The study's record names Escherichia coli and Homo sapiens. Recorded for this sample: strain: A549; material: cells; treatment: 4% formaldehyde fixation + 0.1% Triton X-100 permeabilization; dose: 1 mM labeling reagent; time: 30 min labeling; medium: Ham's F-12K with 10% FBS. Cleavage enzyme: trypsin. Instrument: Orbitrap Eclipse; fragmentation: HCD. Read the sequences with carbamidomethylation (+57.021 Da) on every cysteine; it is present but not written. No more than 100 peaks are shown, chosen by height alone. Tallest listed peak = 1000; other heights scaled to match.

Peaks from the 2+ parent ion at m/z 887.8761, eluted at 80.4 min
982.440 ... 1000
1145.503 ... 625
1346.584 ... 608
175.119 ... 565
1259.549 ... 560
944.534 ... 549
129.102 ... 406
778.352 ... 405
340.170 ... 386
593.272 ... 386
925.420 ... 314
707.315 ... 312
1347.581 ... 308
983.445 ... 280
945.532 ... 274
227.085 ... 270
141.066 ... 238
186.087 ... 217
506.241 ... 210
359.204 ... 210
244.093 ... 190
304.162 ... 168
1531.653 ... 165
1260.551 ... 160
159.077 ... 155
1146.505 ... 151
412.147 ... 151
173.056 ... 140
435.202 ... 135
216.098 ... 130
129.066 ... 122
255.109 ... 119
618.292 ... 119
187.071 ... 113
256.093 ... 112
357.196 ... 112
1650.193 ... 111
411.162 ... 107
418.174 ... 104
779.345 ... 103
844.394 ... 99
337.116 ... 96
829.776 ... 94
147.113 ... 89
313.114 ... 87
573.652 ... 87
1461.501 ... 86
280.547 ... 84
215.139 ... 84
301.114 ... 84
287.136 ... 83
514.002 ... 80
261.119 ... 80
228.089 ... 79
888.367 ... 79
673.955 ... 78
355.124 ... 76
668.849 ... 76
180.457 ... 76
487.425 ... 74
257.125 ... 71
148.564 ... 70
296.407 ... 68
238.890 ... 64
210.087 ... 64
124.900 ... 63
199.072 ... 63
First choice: GN[+0.9840]AGQSNYGFANSAMER - 0.98
Chemical formula: C72H107N23O28S
Intensity explained: 64%
Protein: Fatty acid synthase (FASN, P49327)
Residues: 2027-2043
Taxon: Homo sapiens
Neutral mass: 1773.738 Da
Matched peaks:
m/z 982.440: y9
m/z 1145.503: y10
m/z 1346.584: y12
m/z 175.119: y1
m/z 1259.549: y11
m/z 778.352: y7
m/z 593.272: y5
m/z 925.420: y8
m/z 707.315: y6
m/z 1347.581: y12 isotope
m/z 983.445: y9 isotope
m/z 141.066: internal SA-H2O
m/z 186.087: internal GQ
m/z 506.241: y4
m/z 244.093: b3
m/z 304.162: y2
m/z 1531.653: y14
m/z 1260.551: y11 isotope
m/z 159.077: internal SA
m/z 1146.505: y10 isotope
m/z 412.147: b5-NH3
m/z 173.056: b2
m/z 435.202: y3
m/z 216.098: a3
m/z 129.066: internal AG
m/z 187.071: internal N[+0.9840]A
m/z 411.162: b5-H2O
m/z 418.174: y3-NH3
m/z 301.114: b4
m/z 287.136: y2-NH3
m/z 257.125: internal AGQ